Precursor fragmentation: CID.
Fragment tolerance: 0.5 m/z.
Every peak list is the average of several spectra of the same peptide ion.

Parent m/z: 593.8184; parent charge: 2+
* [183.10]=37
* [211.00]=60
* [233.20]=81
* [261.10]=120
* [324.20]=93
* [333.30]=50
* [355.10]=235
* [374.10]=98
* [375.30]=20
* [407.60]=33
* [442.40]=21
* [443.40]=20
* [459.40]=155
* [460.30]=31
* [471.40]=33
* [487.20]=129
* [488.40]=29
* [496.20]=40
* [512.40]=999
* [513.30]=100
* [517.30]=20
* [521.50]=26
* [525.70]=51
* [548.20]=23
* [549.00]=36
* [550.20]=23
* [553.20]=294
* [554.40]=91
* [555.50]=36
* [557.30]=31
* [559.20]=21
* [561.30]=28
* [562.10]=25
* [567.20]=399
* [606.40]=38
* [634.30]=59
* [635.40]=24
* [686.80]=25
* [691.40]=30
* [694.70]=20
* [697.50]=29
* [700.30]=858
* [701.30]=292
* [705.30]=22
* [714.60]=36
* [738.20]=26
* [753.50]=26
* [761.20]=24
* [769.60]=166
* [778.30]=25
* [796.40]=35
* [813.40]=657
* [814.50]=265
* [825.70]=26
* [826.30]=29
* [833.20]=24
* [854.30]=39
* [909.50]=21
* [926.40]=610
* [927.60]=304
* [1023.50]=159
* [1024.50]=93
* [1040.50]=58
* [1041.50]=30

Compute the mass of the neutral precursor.
1185.622 Da, from (m/z − 1.00728) × 2.

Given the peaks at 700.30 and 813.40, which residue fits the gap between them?
Subtraction gives 113.10, which matches the residue mass of leucine or isoleucine (L/I) (113.08).

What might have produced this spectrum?
YPLLFGYWK
Confidence in the match: secure
Other contenders: none

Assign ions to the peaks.
  496.20 y3
  553.20 y4
  700.30 y5
  813.40 y6
  926.40 y7
  1023.50 y8
  512.40 y8 2+
  261.10 b2
  374.10 b3
  487.20 b4
  634.30 b5
  691.40 b6
  854.30 b7
  1040.50 b8
  796.40 y6-NH3
  909.50 y7-NH3
  233.20 a2
  375.30 b3 M+1
  488.40 b4 M+1
  635.40 b5 M+1
  701.30 y5 M+1
  814.50 y6 M+1
  927.60 y7 M+1
  1024.50 y8 M+1
  1041.50 b8 M+1

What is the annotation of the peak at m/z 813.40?
m/z 813.40 is due to y6, that is, the last 6 residues (LFGYWK), charge 1+.

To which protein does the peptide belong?
Pre-mRNA-processing factor 39 (prp39, O74970), residues 68 to 76.